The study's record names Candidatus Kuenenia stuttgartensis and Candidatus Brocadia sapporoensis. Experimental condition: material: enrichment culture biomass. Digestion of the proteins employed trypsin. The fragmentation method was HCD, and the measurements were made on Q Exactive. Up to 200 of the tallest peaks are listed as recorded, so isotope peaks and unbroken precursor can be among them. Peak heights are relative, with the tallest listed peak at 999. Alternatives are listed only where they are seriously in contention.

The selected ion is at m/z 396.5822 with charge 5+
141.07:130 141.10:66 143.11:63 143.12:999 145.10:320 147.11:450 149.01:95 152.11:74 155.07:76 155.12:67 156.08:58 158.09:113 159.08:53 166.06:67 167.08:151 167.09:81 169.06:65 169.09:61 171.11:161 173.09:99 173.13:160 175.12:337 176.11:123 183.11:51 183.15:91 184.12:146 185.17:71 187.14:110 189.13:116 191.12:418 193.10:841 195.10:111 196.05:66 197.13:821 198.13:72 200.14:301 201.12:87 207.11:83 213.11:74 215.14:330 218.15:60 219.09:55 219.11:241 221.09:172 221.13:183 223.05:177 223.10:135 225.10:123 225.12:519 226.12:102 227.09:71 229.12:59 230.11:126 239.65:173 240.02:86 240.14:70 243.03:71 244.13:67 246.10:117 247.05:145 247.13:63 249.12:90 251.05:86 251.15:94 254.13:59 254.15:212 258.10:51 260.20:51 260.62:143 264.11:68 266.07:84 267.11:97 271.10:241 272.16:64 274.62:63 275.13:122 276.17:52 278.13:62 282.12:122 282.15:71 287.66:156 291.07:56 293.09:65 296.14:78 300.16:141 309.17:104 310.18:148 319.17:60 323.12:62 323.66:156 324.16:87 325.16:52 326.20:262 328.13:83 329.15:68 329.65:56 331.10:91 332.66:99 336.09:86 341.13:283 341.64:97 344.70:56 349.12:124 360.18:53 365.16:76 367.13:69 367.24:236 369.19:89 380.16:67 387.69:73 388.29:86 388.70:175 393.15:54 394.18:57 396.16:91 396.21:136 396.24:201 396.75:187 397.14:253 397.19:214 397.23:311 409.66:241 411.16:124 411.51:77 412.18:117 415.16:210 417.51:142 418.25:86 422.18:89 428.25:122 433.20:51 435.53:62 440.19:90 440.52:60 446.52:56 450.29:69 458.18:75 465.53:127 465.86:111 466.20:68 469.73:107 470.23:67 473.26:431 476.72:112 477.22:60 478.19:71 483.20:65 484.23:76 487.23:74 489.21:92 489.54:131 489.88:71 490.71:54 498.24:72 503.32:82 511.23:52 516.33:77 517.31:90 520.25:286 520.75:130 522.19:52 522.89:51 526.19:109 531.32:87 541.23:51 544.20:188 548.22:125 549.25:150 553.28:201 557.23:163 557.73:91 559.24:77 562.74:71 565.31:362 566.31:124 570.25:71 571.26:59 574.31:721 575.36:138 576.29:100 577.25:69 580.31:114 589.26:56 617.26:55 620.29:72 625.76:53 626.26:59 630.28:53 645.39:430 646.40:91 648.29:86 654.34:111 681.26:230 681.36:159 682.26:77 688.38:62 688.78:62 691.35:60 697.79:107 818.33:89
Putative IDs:
1. ELGITAGSHSAHHHESGHD (99%)
Modified residues: none
Formula: C81H119N29O30
Calculated monoisotopic mass: 1977.8678 Da
Bonds covered: 14 of 18
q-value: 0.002
Observed mass: 1977.875 Da
Cleavage: one end was not made by the enzyme
Order taken from the database: E1-G3, S10-A11, H18-D19
Fragment matches: a2 (215.14), b2-H2O (225.12), y2 (271.10), a3 (272.16), b3-H2O (282.15), b3 (300.16), y3 (328.13), y6++ (341.13), y6++ isotope (341.64), y7++ (409.66), y4 (415.16), y11+++ (417.51), y12+++ (446.52), y13+++ (465.53), y13+++ isotope (465.86), y13+++ 2nd isotope (466.20), y8++ (478.19), y14+++ (489.21), y14+++ isotope (489.54), y14+++ 2nd isotope (489.88), y15+++ (522.89), y5-H2O (526.19), y5 (544.20), y10-H2O++ (548.22), y10++ (557.23), y10++ isotope (557.73), y11++ (625.76), y6 (681.26), y6 isotope (682.26), y13-H2O++ (688.78), y13++ (697.79), y7 (818.33)